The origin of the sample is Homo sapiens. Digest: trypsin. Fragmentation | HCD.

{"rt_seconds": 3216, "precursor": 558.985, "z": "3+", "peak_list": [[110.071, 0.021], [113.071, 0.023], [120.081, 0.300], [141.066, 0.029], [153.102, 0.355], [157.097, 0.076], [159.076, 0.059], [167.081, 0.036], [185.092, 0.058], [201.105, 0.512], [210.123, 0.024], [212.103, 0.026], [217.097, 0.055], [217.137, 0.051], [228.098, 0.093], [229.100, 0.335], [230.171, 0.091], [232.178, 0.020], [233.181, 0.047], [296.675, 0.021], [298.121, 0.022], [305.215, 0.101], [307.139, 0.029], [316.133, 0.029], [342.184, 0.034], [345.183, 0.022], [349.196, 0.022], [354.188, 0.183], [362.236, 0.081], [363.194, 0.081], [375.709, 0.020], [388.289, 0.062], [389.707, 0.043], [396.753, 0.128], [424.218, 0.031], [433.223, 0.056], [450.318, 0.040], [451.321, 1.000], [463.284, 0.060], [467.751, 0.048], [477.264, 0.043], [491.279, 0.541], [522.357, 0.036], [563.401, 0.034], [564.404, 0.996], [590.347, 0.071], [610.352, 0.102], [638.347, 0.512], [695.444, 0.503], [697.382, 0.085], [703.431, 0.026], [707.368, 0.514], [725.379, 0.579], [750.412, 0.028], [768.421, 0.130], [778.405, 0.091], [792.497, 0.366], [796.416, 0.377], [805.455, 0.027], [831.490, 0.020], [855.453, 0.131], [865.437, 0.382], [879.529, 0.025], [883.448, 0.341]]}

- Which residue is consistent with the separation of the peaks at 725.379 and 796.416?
  For a gap of 71.037, the match is alanine (A), with residue mass 71.037.

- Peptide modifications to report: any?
  Yes. Modification entry: a TMTpro tag on the N-terminus and a TMTpro tag on K10.

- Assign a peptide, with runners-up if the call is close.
  (tmtpro)-GEFSASPMLK(tmtpro) - 99%

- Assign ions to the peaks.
  120.08 [imm(F)]; 141.07 [internal SA-H2O]; 157.10 [internal SP-CO]; 159.08 [internal SA]; 167.08 [internal SP-H2O]; 185.09 [internal SP]; 201.11 [internal PM-CO]; 229.10 [internal PM]; 298.12 [internal SPM-H2O]; 305.22 [tag ion]; 316.13 [internal SPM]; 342.18 [internal PML]; 362.24 [b1+]; 396.75 [y4++]; 451.32 [y1+]; 463.28 [a2+]; 491.28 [b2+]; 564.40 [y2+]; 610.35 [a3+]; 638.35 [b3+]; 695.44 [y3+]; 697.38 [a4+]; 707.37 [b4-H2O+]; 725.38 [b4+]; 768.42 [a5+]; 778.41 [b5-H2O+]; 792.50 [y4+]; 796.42 [b5+]; 855.45 [a6+]; 865.44 [b6-H2O+]; 879.53 [y5+]; 883.45 [b6+]